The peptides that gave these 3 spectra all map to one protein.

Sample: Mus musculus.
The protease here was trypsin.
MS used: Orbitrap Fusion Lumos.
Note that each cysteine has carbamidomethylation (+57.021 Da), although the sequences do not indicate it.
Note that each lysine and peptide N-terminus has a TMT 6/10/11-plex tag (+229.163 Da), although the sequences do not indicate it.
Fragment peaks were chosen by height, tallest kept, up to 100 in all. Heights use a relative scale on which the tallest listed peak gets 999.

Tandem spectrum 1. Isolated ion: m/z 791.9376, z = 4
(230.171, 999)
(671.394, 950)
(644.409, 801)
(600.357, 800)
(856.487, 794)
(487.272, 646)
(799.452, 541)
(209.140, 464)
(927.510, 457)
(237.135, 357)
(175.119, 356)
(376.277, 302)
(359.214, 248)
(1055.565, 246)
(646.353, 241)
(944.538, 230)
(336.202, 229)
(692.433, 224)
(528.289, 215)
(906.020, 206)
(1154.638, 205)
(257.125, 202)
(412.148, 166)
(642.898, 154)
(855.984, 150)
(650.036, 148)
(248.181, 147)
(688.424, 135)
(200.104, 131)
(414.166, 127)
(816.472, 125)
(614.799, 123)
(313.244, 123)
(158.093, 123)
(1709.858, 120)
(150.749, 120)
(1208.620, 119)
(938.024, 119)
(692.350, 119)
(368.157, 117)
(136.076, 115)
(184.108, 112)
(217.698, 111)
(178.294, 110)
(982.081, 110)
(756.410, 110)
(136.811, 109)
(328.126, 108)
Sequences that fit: {"EQLAQQQVHVEM(+15.99)DVAKPDLTAALR": "99%"}
Assigned peaks: 230.171 cleaved tag, 671.394 b(4), 644.409 y(6), 600.357 b(3), 856.487 y(8), 487.272 b(2), 799.452 b(5), 209.140 int(VH-CO), 927.510 b(6), 237.135 int(VH), 175.119 y(1), 359.214 b(1), 1055.565 b(7), 646.353 b(9)++, 336.202 int(VHV), 692.433 y(11)++, 1154.638 b(8), 257.125 int(QQ), 642.898 y(10)++, 200.104 int(AQ), 158.093 y(1)-NH3

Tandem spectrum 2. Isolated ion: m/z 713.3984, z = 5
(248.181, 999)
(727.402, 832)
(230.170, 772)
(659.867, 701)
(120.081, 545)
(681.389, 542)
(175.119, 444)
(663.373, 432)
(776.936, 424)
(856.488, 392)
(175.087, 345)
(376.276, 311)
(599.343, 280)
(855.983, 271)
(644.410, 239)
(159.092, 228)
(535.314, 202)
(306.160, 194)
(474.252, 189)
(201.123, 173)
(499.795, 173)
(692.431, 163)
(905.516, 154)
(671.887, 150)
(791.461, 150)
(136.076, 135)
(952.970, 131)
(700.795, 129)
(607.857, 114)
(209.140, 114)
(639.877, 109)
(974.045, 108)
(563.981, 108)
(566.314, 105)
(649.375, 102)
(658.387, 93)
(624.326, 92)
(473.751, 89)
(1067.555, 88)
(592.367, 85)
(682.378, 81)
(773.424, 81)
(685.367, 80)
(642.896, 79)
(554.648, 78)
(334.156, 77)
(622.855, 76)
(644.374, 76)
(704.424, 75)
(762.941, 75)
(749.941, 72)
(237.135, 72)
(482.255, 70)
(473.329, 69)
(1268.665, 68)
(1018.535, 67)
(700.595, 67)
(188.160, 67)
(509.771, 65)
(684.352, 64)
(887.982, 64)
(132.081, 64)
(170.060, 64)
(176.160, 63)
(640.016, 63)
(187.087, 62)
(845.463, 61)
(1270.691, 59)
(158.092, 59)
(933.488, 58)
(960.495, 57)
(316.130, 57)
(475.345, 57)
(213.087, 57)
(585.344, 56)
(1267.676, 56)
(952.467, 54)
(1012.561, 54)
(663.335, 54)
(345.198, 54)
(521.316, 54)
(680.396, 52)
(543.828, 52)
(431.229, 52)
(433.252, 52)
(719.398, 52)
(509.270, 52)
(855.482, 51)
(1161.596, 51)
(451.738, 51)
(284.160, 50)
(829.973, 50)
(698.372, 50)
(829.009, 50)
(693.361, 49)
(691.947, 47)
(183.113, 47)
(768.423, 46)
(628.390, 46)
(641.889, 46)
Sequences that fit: {"ELREQLAQQQVHVEM(+15.99)DVAKPDLTAALR": "99%"}
Assigned peaks: 727.402 b(10)++, 230.170 cleaved tag, 175.119 y(1), 663.373 b(9)++, 776.936 b(11)++, 856.488 y(8), 599.343 b(8)++, 855.983 y(14)-CH4SO++, 644.410 y(6), 535.314 b(7)++, 499.795 b(6)++, 692.431 y(11)++, 700.795 parent-CH4SO^5 isotope, 563.981 b(12)+++, 642.896 y(10)++, 749.941 y(12)++, 700.595 parent-CH4SO^5, 887.982 y(14)++, 640.016 b(14)+++, 845.463 b(12)++, 158.092 y(1)-NH3, 768.423 b(11)-NH3++

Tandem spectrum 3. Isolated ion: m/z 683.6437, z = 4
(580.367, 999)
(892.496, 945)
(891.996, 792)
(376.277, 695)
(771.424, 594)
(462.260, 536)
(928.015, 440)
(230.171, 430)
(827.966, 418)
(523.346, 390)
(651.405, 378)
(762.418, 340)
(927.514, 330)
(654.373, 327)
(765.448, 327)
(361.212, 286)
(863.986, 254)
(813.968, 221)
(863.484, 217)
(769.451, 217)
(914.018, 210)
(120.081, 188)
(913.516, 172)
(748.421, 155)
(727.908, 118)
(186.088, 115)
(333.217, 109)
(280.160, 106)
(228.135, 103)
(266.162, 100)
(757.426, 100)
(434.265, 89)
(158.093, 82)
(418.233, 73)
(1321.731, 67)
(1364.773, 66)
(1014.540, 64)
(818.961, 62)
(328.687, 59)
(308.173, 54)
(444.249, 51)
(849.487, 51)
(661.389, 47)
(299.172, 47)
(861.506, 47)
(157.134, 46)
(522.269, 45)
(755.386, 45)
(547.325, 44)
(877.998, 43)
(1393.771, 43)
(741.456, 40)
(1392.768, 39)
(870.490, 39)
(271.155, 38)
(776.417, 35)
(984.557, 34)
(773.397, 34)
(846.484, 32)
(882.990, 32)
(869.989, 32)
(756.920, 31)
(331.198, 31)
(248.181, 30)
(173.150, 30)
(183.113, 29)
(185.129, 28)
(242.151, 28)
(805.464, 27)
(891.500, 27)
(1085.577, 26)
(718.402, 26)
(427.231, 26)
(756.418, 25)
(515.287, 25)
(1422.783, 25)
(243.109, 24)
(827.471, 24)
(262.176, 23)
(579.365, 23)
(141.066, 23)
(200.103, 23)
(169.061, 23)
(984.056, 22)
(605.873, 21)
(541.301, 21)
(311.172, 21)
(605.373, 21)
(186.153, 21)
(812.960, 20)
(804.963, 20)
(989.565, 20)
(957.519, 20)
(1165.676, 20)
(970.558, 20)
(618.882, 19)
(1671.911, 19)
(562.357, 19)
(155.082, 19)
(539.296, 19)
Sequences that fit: {"MTPPLPARVDFSLAGALNAGFK": "99%"}
Assigned peaks: 580.367 y(3), 892.496 b(15)++ isotope, 891.996 b(15)++, 376.277 y(1), 771.424 b(12)++, 462.260 b(2), 928.015 b(16)++ isotope, 230.171 cleaved tag, 827.966 b(13)++, 523.346 y(2), 651.405 y(4), 762.418 b(12)-H2O++, 927.514 b(16)++, 654.373 b(10)++, 765.448 y(5), 361.212 b(1), 863.986 b(14)++ isotope, 863.484 b(14)++, 769.451 b(5), 120.081 immonium F, 748.421 y(5)-NH3, 727.908 b(11)++, 186.088 int(NA), 333.217 a(1), 228.135 int(LN), 434.265 a(2), 158.093 int(NA-CO), 818.961 b(13)-H2O++, 444.249 b(2)-H2O, 299.172 int(ALN), 861.506 y(6)-NH3, 157.134 int(LA-CO), 547.325 b(8)++, 741.456 a(5), 984.557 b(17)++ isotope, 882.990 b(15)-H2O++, 185.129 int(LA), 242.151 int(LAG), 243.109 int(NAG), 262.176 y(2)++, 200.103 int(AGA), 984.056 b(17)++, 541.301 b(3)-H2O, 989.565 y(8)-NH3, 562.357 y(3)-H2O, 539.296 int(PARVD)

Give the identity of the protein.
Glial fibrillary acidic protein (Gfap, P03995).

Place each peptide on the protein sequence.
MTPPLPARVDFSLAGALNAGFK (39-60), ELREQLAQQQVHVEMDVAKPDLTAALR (207-233), EQLAQQQVHVEMDVAKPDLTAALR (210-233).

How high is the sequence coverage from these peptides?
They cover 11% of the protein, 49 of its 430 residues.